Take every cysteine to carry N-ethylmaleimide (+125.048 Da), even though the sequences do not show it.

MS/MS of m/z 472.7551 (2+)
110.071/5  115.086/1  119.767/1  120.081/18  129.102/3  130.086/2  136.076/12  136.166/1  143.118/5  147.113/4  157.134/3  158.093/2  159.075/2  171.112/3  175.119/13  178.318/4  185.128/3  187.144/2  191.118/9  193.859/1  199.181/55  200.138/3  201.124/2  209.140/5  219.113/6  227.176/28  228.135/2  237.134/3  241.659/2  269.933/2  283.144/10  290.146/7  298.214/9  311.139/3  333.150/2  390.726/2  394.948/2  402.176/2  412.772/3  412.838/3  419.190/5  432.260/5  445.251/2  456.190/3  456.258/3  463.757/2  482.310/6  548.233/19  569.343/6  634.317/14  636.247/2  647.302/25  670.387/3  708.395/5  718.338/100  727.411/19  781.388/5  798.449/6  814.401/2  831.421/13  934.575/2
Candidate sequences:
1) LLAVEEDR (high)
Mods: none
Monoisotopic mass: 943.4975 Da
Backbone bonds with an ion: 7 of 7
Neutral mass: 943.496 Da
Residues whose order the peaks leave open: none
Fragment matches:
| m/z | ion |
|---|---|
| 718.34 | y6 |
| 199.18 | a2 |
| 227.18 | b2 |
| 647.30 | y5 |
| 548.23 | y4 |
| 175.12 | y1 |
| 831.42 | y7 |
| 298.21 | b3 |
| 290.15 | y2 |
| 143.12 | AV-CO internal |
| 419.19 | y3 |
| 185.13 | LA internal |
| 171.11 | AV internal |
| 157.13 | LA-CO internal |
| 158.09 | y1-NH3 |
| 463.76 | precursor-H2O++ |
| 814.40 | y7-NH3 |

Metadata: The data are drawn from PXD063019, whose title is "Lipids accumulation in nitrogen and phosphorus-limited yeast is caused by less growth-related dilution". Species listed for the study: Yarrowia lipolytica and Rhodotorula toruloides. The sample: strain: IFO0880; material: cells; method: label-free data-dependent acquisition, Orbitrap Fusion Lumos. The peptides result from digestion with trypsin. Fragmentation type: HCD.